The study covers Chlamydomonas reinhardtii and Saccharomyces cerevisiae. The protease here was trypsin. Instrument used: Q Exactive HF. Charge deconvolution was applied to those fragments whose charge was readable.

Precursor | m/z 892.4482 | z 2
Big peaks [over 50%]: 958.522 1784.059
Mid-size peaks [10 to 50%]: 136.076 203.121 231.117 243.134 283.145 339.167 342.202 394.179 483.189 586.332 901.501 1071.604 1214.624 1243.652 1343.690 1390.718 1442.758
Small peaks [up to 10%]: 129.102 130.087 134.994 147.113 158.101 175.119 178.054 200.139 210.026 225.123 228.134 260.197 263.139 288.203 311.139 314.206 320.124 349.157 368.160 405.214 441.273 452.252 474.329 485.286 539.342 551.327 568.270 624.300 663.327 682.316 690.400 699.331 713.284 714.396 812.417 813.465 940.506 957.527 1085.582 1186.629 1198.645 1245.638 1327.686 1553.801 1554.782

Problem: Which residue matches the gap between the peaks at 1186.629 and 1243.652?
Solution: A residue mass of 57.021, that of glycine (G), matches the observed gap of 57.023.

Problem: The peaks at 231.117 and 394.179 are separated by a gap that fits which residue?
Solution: Taking the difference yields 163.062, in agreement with tyrosine (Y), residue mass 163.063.

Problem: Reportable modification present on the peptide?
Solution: None.

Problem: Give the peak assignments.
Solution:
147.11 y1 +K
260.20 y2 +L
474.33 y4 +TL
690.40 y6 +SE
901.50 y8 +PN
958.52 y9 +G
1071.60 y10 +I
1186.63 y11 +D
1243.65 y12 +G
1390.72 y13 +F
231.12 b2 +MV
394.18 b3 +Y
129.10 y1-H2O
130.09 y1-NH3
940.51 y9-H2O
203.12 a2
263.14 internal-VY
283.15 internal-YF-CO
311.14 internal-YF
320.12 internal-FGD
368.16 internal-YFG
483.19 internal-YFGD
136.08 Y immonium

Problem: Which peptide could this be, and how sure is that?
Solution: MVYFGDIGPNSETLLK [very high]

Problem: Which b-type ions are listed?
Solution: b2 and b3.

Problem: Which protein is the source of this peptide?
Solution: ATP-dependent permease PDR12 (PDR12, Q02785, Saccharomyces cerevisiae), residues 1063 to 1078.